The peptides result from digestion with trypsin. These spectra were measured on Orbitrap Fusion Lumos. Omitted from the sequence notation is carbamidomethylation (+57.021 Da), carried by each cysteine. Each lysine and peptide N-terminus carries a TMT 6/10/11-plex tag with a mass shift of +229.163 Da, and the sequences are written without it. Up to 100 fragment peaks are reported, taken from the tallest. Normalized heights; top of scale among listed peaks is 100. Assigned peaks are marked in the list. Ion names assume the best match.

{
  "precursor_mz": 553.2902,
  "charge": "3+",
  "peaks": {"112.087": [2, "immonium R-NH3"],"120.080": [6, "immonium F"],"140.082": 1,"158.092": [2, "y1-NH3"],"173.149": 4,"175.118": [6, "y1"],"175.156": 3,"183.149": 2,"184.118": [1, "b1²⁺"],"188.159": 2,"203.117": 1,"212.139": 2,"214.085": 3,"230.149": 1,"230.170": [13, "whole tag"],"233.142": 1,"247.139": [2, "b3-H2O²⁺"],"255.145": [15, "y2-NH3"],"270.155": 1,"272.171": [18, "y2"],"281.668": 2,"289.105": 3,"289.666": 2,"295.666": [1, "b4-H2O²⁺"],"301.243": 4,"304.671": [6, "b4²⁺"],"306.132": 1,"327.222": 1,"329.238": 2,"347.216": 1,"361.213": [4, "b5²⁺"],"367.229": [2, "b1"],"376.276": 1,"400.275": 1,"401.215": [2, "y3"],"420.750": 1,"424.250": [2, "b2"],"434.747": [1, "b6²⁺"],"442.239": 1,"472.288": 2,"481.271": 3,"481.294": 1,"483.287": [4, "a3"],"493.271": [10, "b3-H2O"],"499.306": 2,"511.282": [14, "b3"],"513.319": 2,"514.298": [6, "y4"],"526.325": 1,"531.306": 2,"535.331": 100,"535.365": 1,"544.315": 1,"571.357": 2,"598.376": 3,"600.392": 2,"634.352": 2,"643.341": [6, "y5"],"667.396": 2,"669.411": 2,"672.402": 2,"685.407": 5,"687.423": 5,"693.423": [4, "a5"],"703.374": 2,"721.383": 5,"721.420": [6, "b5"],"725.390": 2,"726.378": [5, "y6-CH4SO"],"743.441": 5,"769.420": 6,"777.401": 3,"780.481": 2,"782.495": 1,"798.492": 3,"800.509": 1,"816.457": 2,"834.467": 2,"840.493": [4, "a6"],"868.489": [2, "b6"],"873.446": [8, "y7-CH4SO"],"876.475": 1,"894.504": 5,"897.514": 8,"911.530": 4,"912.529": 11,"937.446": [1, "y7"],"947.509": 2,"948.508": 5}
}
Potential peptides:
1. HGSPLFM(ox)EIEPR, probability 99%
Modified residues: oxidation on M7
Share of listed intensity explained: 38%
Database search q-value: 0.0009
Specificity: one end was not made by the enzyme
Residues whose order the peaks leave open: none